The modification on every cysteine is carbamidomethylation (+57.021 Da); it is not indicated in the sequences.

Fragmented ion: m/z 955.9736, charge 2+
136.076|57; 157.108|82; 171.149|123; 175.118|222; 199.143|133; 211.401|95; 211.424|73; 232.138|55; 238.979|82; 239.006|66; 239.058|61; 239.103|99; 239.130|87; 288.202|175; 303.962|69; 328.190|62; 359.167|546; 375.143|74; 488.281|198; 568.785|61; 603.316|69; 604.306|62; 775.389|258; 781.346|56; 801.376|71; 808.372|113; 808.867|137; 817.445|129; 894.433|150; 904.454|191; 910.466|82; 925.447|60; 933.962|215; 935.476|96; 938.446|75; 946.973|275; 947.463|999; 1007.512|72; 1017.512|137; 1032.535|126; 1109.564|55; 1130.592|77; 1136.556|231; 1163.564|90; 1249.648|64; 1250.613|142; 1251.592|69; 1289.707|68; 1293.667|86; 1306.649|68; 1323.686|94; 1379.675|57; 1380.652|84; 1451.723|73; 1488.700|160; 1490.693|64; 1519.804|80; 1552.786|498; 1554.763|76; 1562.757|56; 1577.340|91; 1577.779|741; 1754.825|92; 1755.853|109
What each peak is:
175.118 → y1
232.138 → y2
775.389 → y7
1017.512 → y9
1130.592 → y10
1293.667 → y11
1451.723 → y13
1552.786 → y14
1754.825 → y16
359.167 → b3
781.346 → b7
894.433 → b8
1007.512 → b9
1136.556 → b10
568.785 → b10++
604.306 → b11++
1306.649 → b12
1519.804 → b14
157.108 → y1-H2O
375.143 → y3-NH3
946.973 → p-H2O++
947.463 → p-NH3++
136.076 → Y immonium
Top hit: RSDTGTYIIEAVNVCGR (0.99)
PTMs: only the fixed ones | Molecular formula: C79H131N25O28S | Theoretical neutral mass: 1909.9316 Da | Error: +0.5 ppm | Residues whose order the peaks leave open: S2-D3, G5-T6, N13-V14

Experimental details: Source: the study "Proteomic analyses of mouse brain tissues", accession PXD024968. Source species: Mus musculus. Digestion was done with trypsin. How were the spectra acquired? On Q Exactive HF, using HCD.